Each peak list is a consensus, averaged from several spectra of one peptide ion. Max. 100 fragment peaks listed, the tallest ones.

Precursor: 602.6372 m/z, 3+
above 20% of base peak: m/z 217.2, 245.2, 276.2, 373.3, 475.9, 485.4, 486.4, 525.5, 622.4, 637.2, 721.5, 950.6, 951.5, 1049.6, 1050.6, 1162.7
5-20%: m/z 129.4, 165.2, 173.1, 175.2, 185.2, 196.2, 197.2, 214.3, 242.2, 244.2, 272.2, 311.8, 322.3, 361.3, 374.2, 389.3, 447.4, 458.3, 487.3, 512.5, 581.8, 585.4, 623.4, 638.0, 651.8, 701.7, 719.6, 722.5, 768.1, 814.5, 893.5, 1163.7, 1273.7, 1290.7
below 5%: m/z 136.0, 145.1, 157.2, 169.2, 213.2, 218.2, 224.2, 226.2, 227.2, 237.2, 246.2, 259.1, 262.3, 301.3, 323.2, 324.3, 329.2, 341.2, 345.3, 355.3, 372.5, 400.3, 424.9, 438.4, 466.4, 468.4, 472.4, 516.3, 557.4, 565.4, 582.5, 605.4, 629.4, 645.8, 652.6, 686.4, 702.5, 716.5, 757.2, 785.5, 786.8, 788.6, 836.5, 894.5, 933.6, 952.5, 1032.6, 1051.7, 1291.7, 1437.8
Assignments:
175.2 → y1 +R
322.3 → y2 +F
485.4 → y3 +Y
622.4 → y4 +H
721.5 → y5 +V
361.3 → y5++
836.5 → y6 +D
893.5 → y7 +G
950.6 → y8 +G
475.9 → y8++
1049.6 → y9 +V
525.5 → y9++
1162.7 → y10 +I
581.8 → y10++
1290.7 → y11 +Q
1437.8 → y12 +F
719.6 → y12++
768.1 → y13++ +P
512.5 → y13+++
173.1 → b2 +DG
272.2 → b3 +V
185.2 → b4++ +P
516.3 → b5 +F
468.4 → y3-NH3
1032.6 → y9-NH3
1273.7 → y11-NH3
637.2 → y11-H2O++
145.1 → a2
244.2 → a3
341.2 → a4
311.8 → y4++ or y8-H2O+++
623.4 → y4 13C
722.5 → y5 13C
894.5 → y7 13C
951.5 → y8 13C
1050.6 → y9 13C
1163.7 → y10 13C
1291.7 → y11 13C
Leading candidate: DGVPFQIVGGDVHYFR, probability 99%
Calculated monoisotopic mass: 1804.8897 Da | Intensity explained: 60% | Backbone bonds with an ion: 14 of 15 | Order not fixed by the main ion series: D1-G2

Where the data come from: Organism: Zea mays. Fragmentation method: HCD. Expect fragment mass errors of up to 0.5 m/z.